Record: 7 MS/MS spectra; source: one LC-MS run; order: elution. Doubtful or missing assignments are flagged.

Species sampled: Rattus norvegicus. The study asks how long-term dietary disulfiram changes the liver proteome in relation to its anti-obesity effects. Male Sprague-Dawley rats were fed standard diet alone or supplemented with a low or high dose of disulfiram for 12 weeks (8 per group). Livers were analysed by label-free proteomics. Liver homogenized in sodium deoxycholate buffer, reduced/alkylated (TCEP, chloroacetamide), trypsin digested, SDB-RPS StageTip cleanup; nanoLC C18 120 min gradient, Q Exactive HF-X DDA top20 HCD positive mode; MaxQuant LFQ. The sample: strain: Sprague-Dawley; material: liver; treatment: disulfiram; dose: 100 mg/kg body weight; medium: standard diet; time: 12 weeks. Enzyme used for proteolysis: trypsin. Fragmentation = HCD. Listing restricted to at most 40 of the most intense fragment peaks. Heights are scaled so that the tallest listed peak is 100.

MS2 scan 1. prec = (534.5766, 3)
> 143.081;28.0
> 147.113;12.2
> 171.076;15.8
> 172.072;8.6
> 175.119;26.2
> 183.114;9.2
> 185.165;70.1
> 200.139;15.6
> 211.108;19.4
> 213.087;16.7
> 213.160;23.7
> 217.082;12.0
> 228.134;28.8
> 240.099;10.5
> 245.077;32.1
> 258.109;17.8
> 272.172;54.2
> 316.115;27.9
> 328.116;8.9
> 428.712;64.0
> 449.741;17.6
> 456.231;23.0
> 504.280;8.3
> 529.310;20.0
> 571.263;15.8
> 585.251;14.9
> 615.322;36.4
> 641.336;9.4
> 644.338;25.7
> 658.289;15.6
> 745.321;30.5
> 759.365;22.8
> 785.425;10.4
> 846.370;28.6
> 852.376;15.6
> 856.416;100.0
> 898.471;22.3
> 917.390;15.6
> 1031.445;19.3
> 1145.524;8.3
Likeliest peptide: AADEALNATSSN(+0.98)GSHR (confidence 98%)
Peaks accounted for:
> 143.081;28.0 [b2+]
> 147.113;12.2 [unknown]
> 171.076;15.8 [unknown]
> 172.072;8.6 [unknown]
> 175.119;26.2 [y1+]
> 183.114;9.2 [unknown]
> 185.165;70.1 [unknown]
> 200.139;15.6 [unknown]
> 211.108;19.4 [unknown]
> 213.087;16.7 [unknown]
> 213.160;23.7 [unknown]
> 217.082;12.0 [unknown]
> 228.134;28.8 [unknown]
> 240.099;10.5 [b3-H2O+]
> 245.077;32.1 [unknown]
> 258.109;17.8 [b3+]
> 272.172;54.2 [unknown]
> 316.115;27.9 [internal ADE]
> 328.116;8.9 [unknown]
> 428.712;64.0 [unknown]
> 449.741;17.6 [unknown]
> 456.231;23.0 [y4+]
> 504.280;8.3 [unknown]
> 529.310;20.0 [unknown]
> 571.263;15.8 [unknown]
> 585.251;14.9 [unknown]
> 615.322;36.4 [unknown]
> 641.336;9.4 [unknown]
> 644.338;25.7 [unknown]
> 658.289;15.6 [y6+]
> 745.321;30.5 [y7+]
> 759.365;22.8 [unknown]
> 785.425;10.4 [unknown]
> 846.370;28.6 [y8+]
> 852.376;15.6 [unknown]
> 856.416;100.0 [unknown]
> 898.471;22.3 [unknown]
> 917.390;15.6 [unknown]
> 1031.445;19.3 [unknown]
> 1145.524;8.3 [unknown]

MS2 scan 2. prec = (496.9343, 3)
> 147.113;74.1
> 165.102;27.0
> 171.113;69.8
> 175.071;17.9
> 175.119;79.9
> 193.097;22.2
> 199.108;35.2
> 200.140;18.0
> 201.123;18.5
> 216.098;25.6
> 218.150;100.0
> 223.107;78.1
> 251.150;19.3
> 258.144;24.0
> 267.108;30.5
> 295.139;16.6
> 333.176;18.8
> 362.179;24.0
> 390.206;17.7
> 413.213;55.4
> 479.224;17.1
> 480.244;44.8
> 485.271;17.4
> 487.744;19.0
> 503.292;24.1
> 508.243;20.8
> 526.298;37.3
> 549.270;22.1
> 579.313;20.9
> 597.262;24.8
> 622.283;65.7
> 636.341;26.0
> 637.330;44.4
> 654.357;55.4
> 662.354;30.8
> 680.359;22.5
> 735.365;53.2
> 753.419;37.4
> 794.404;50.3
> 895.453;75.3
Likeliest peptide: SYKENIVQLHEK as its M+1 isotope (confidence 99%)
Peaks accounted for:
> 147.113;74.1 [y1+]
> 165.102;27.0 [unknown]
> 171.113;69.8 [unknown]
> 175.071;17.9 [unknown]
> 175.119;79.9 [unknown]
> 193.097;22.2 [unknown]
> 199.108;35.2 [unknown]
> 200.140;18.0 [unknown]
> 201.123;18.5 [unknown]
> 216.098;25.6 [unknown]
> 218.150;100.0 [unknown]
> 223.107;78.1 [a2+]
> 251.150;19.3 [unknown]
> 258.144;24.0 [y2-H2O+]
> 267.108;30.5 [unknown]
> 295.139;16.6 [unknown]
> 333.176;18.8 [unknown]
> 362.179;24.0 [unknown]
> 390.206;17.7 [unknown]
> 413.213;55.4 [y3+]
> 479.224;17.1 [unknown]
> 480.244;44.8 [a4+]
> 485.271;17.4 [internal KENI]
> 487.744;19.0 [unknown]
> 503.292;24.1 [unknown]
> 508.243;20.8 [b4+]
> 526.298;37.3 [y4+]
> 549.270;22.1 [unknown]
> 579.313;20.9 [unknown]
> 597.262;24.8 [unknown]
> 622.283;65.7 [b5+]
> 636.341;26.0 [y5-H2O+]
> 637.330;44.4 [y5-NH3+]
> 654.357;55.4 [y5+]
> 662.354;30.8 [unknown]
> 680.359;22.5 [unknown]
> 735.365;53.2 [b6+]
> 753.419;37.4 [y6+]
> 794.404;50.3 [unknown]
> 895.453;75.3 [unknown]

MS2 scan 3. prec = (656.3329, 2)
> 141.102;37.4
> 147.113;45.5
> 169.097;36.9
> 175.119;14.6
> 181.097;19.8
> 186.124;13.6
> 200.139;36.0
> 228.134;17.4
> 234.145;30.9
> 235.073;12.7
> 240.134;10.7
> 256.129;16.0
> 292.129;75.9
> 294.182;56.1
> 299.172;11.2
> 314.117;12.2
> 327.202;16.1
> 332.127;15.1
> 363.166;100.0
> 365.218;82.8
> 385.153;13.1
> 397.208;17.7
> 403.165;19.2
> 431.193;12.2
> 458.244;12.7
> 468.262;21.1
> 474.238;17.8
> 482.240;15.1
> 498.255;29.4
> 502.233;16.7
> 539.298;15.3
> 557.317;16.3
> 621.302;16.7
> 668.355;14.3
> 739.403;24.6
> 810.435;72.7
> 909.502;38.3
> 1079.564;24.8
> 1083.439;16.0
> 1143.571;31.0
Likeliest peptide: APSM(+15.99)VAAAVTYSK (confidence 99%)
Peaks accounted for:
> 141.102;37.4 [a2+]
> 147.113;45.5 [y1+]
> 169.097;36.9 [b2+]
> 175.119;14.6 [unknown]
> 181.097;19.8 [unknown]
> 186.124;13.6 [unknown]
> 200.139;36.0 [unknown]
> 228.134;17.4 [a3+]
> 234.145;30.9 [y2+]
> 235.073;12.7 [internal SM(+15.99)]
> 240.134;10.7 [unknown]
> 256.129;16.0 [b3+]
> 292.129;75.9 [unknown]
> 294.182;56.1 [unknown]
> 299.172;11.2 [unknown]
> 314.117;12.2 [internal PSM(+15.99)-H2O]
> 327.202;16.1 [unknown]
> 332.127;15.1 [internal PSM(+15.99)]
> 363.166;100.0 [unknown]
> 365.218;82.8 [unknown]
> 385.153;13.1 [b4-H2O+]
> 397.208;17.7 [y3+]
> 403.165;19.2 [b4+]
> 431.193;12.2 [internal PSM(+15.99)V]
> 458.244;12.7 [unknown]
> 468.262;21.1 [unknown]
> 474.238;17.8 [a5+]
> 482.240;15.1 [unknown]
> 498.255;29.4 [y4+]
> 502.233;16.7 [b5+]
> 539.298;15.3 [unknown]
> 557.317;16.3 [unknown]
> 621.302;16.7 [unknown]
> 668.355;14.3 [y6+]
> 739.403;24.6 [y7+]
> 810.435;72.7 [y8+]
> 909.502;38.3 [y9+]
> 1079.564;24.8 [unknown]
> 1083.439;16.0 [unknown]
> 1143.571;31.0 [y11+]

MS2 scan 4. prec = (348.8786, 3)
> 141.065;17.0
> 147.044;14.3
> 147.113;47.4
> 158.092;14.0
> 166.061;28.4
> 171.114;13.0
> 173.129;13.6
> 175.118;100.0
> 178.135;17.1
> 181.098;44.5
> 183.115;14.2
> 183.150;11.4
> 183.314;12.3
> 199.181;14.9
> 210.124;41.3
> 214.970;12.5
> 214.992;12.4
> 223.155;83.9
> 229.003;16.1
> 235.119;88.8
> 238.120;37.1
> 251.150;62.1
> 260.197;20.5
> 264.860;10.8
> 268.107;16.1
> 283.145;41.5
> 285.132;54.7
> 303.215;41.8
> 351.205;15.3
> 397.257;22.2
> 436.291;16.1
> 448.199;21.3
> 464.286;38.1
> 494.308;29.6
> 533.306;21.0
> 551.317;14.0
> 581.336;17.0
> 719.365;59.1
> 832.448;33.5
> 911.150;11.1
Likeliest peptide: GT(-18.01)PLISPHIK (confidence 75%)
Peaks accounted for:
> 141.065;17.0 [b2+]
> 147.044;14.3 [unknown]
> 147.113;47.4 [y1+]
> 158.092;14.0 [unknown]
> 166.061;28.4 [unknown]
> 171.114;13.0 [unknown]
> 173.129;13.6 [unknown]
> 175.118;100.0 [unknown]
> 178.135;17.1 [unknown]
> 181.098;44.5 [unknown]
> 183.115;14.2 [unknown]
> 183.150;11.4 [unknown]
> 183.314;12.3 [unknown]
> 199.181;14.9 [unknown]
> 210.124;41.3 [a3+]
> 214.970;12.5 [unknown]
> 214.992;12.4 [unknown]
> 223.155;83.9 [unknown]
> 229.003;16.1 [unknown]
> 235.119;88.8 [unknown]
> 238.120;37.1 [b3+]
> 251.150;62.1 [unknown]
> 260.197;20.5 [y2+]
> 264.860;10.8 [unknown]
> 268.107;16.1 [unknown]
> 283.145;41.5 [unknown]
> 285.132;54.7 [unknown]
> 303.215;41.8 [unknown]
> 351.205;15.3 [b4+]
> 397.257;22.2 [y3+]
> 436.291;16.1 [a5+]
> 448.199;21.3 [unknown]
> 464.286;38.1 [b5+]
> 494.308;29.6 [y4+]
> 533.306;21.0 [b6-H2O+]
> 551.317;14.0 [b6+]
> 581.336;17.0 [y5+]
> 719.365;59.1 [unknown]
> 832.448;33.5 [unknown]
> 911.150;11.1 [unknown]

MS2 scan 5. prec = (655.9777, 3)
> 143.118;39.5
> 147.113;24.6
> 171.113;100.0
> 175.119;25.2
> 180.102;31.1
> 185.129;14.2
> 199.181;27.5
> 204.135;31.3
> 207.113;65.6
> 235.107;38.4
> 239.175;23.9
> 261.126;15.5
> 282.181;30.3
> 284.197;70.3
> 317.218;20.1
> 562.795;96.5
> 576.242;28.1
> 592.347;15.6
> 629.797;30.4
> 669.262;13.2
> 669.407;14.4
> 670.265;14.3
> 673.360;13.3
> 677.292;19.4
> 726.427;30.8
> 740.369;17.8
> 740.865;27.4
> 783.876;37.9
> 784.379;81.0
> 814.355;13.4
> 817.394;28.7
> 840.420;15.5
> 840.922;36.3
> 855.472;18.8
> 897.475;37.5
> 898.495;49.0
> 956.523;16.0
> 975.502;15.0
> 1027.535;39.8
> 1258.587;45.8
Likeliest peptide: KDENSIN(+0.98)GMPNM(+15.99)TVELR as its M+1 isotope (confidence 20%) or KDENSINGMPNM(+15.99)TVELR as its M+2 isotope (confidence 5%)
Peaks accounted for for the leading candidate:
> 143.118;39.5 [unknown]
> 147.113;24.6 [unknown]
> 171.113;100.0 [unknown]
> 175.119;25.2 [y1+]
> 180.102;31.1 [unknown]
> 185.129;14.2 [unknown]
> 199.181;27.5 [unknown]
> 204.135;31.3 [unknown]
> 207.113;65.6 [unknown]
> 235.107;38.4 [b4-H2O++]
> 239.175;23.9 [unknown]
> 261.126;15.5 [unknown]
> 282.181;30.3 [unknown]
> 284.197;70.3 [unknown]
> 317.218;20.1 [unknown]
> 562.795;96.5 [unknown]
> 576.242;28.1 [unknown]
> 592.347;15.6 [unknown]
> 629.797;30.4 [unknown]
> 669.262;13.2 [unknown]
> 669.407;14.4 [unknown]
> 670.265;14.3 [unknown]
> 673.360;13.3 [unknown]
> 677.292;19.4 [unknown]
> 726.427;30.8 [unknown]
> 740.369;17.8 [unknown]
> 740.865;27.4 [unknown]
> 783.876;37.9 [unknown]
> 784.379;81.0 [unknown]
> 814.355;13.4 [unknown]
> 817.394;28.7 [unknown]
> 840.420;15.5 [unknown]
> 840.922;36.3 [unknown]
> 855.472;18.8 [unknown]
> 897.475;37.5 [unknown]
> 898.495;49.0 [unknown]
> 956.523;16.0 [unknown]
> 975.502;15.0 [y8+]
> 1027.535;39.8 [unknown]
> 1258.587;45.8 [unknown]

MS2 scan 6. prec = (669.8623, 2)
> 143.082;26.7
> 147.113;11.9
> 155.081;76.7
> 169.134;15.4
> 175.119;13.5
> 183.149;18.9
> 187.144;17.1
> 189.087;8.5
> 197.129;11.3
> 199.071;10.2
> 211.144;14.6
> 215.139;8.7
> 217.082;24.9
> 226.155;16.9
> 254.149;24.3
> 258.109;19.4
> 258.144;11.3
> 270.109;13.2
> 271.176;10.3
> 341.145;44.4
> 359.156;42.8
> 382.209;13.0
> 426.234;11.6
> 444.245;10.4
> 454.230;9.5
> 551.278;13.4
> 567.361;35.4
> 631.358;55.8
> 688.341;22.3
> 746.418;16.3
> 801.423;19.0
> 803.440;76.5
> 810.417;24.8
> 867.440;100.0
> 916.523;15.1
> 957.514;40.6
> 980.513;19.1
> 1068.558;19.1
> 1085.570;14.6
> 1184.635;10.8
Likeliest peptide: GPVQGVIHFEQK (confidence 99%)
Peaks accounted for:
> 143.082;26.7 [unknown]
> 147.113;11.9 [y1+]
> 155.081;76.7 [b2+]
> 169.134;15.4 [unknown]
> 175.119;13.5 [unknown]
> 183.149;18.9 [unknown]
> 187.144;17.1 [unknown]
> 189.087;8.5 [unknown]
> 197.129;11.3 [unknown]
> 199.071;10.2 [unknown]
> 211.144;14.6 [unknown]
> 215.139;8.7 [unknown]
> 217.082;24.9 [unknown]
> 226.155;16.9 [a3+]
> 254.149;24.3 [b3+]
> 258.109;19.4 [unknown]
> 258.144;11.3 [y2-NH3+]
> 270.109;13.2 [unknown]
> 271.176;10.3 [unknown]
> 341.145;44.4 [unknown]
> 359.156;42.8 [unknown]
> 382.209;13.0 [b4+]
> 426.234;11.6 [unknown]
> 444.245;10.4 [unknown]
> 454.230;9.5 [unknown]
> 551.278;13.4 [y4+]
> 567.361;35.4 [unknown]
> 631.358;55.8 [unknown]
> 688.341;22.3 [y5+]
> 746.418;16.3 [unknown]
> 801.423;19.0 [y6+]
> 803.440;76.5 [unknown]
> 810.417;24.8 [unknown]
> 867.440;100.0 [unknown]
> 916.523;15.1 [unknown]
> 957.514;40.6 [y8+]
> 980.513;19.1 [unknown]
> 1068.558;19.1 [unknown]
> 1085.570;14.6 [y9+]
> 1184.635;10.8 [y10+]

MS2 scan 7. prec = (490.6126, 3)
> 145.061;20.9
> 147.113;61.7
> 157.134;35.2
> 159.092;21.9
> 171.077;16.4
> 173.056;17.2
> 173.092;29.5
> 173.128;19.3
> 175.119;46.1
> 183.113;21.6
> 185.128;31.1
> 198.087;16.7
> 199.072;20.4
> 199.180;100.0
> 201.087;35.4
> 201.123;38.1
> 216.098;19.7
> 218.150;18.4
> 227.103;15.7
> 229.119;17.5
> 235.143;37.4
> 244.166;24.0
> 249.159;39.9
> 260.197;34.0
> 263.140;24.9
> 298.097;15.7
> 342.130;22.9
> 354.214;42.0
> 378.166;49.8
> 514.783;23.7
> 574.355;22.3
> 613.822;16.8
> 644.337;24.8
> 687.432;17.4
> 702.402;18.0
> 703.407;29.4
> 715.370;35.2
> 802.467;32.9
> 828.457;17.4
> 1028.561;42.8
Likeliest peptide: LIQSPEDLEK(+57.02)LK (confidence 65%) or LIQSPEDLE(+57.02)KLK (confidence 10%)
Peaks accounted for for the leading candidate:
> 145.061;20.9 [unknown]
> 147.113;61.7 [y1+]
> 157.134;35.2 [unknown]
> 159.092;21.9 [unknown]
> 171.077;16.4 [unknown]
> 173.056;17.2 [unknown]
> 173.092;29.5 [unknown]
> 173.128;19.3 [unknown]
> 175.119;46.1 [unknown]
> 183.113;21.6 [unknown]
> 185.128;31.1 [unknown]
> 198.087;16.7 [unknown]
> 199.072;20.4 [unknown]
> 199.180;100.0 [a2+]
> 201.087;35.4 [unknown]
> 201.123;38.1 [unknown]
> 216.098;19.7 [unknown]
> 218.150;18.4 [unknown]
> 227.103;15.7 [unknown]
> 229.119;17.5 [unknown]
> 235.143;37.4 [unknown]
> 244.166;24.0 [unknown]
> 249.159;39.9 [unknown]
> 260.197;34.0 [y2+]
> 263.140;24.9 [unknown]
> 298.097;15.7 [unknown]
> 342.130;22.9 [internal PED]
> 354.214;42.0 [unknown]
> 378.166;49.8 [unknown]
> 514.783;23.7 [y8++]
> 574.355;22.3 [y4+]
> 613.822;16.8 [y10-NH3++]
> 644.337;24.8 [unknown]
> 687.432;17.4 [y5+]
> 702.402;18.0 [unknown]
> 703.407;29.4 [unknown]
> 715.370;35.2 [unknown]
> 802.467;32.9 [y6+]
> 828.457;17.4 [unknown]
> 1028.561;42.8 [y8+]